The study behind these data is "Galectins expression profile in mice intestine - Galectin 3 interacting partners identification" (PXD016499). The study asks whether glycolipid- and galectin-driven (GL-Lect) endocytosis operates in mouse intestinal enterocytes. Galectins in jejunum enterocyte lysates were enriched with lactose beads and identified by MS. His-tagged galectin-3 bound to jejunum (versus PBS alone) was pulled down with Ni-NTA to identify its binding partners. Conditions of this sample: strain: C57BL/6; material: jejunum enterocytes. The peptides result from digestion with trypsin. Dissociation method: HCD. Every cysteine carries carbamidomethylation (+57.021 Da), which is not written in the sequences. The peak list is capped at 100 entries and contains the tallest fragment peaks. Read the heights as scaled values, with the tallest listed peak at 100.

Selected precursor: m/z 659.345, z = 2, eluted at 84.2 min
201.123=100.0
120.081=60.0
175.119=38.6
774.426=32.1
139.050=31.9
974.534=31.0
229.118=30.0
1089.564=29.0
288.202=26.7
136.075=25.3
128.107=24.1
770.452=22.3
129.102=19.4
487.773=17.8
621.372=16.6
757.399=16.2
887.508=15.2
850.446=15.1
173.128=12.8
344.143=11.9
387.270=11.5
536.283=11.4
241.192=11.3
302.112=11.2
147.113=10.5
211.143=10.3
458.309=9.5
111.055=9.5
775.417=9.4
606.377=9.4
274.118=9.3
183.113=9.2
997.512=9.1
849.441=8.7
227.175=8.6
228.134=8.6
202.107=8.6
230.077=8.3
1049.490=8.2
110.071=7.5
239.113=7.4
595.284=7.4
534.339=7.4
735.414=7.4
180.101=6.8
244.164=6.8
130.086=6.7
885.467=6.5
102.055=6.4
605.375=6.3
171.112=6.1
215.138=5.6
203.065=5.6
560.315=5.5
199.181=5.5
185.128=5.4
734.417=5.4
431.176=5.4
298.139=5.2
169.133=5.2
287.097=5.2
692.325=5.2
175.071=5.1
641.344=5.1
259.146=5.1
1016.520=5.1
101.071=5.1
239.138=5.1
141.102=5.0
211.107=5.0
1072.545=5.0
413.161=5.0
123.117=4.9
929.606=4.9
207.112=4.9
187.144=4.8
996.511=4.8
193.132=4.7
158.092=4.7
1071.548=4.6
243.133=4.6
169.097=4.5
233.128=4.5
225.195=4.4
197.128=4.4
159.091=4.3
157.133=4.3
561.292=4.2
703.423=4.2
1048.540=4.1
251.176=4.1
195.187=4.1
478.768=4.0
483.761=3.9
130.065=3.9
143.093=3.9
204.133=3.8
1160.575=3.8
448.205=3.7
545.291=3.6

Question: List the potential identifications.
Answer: DLDSLH(ox)SFVLR
Assignment confidence: 90%

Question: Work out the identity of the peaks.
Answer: 110.071 [Imm-H] | 120.081 [Imm-F] | 158.092 [y(1)-NH3] | 175.071 [int DS-CO] | 175.119 [y(1)] | 201.123 [a(2)] | 203.065 [int DS] | 211.107 [b(2)-H2O] | 229.118 [b(2)] | 288.202 [y(2)] | 344.143 [b(3)] | 387.270 [y(3)] | 413.161 [b(4)-H2O] | 431.176 [b(4)] | 478.768 [y(8)-H2O++] | 487.773 [y(8)++] | 534.339 [y(4)] | 536.283 [y(9)-H2O++] | 545.291 [y(9)++] | 621.372 [y(5)] | 757.399 [y(6)-NH3] | 774.426 [y(6)] | 887.508 [y(7)] | 974.534 [y(8)] | 1071.548 [y(9)-H2O] | 1072.545 [y(9)-NH3] | 1089.564 [y(9)]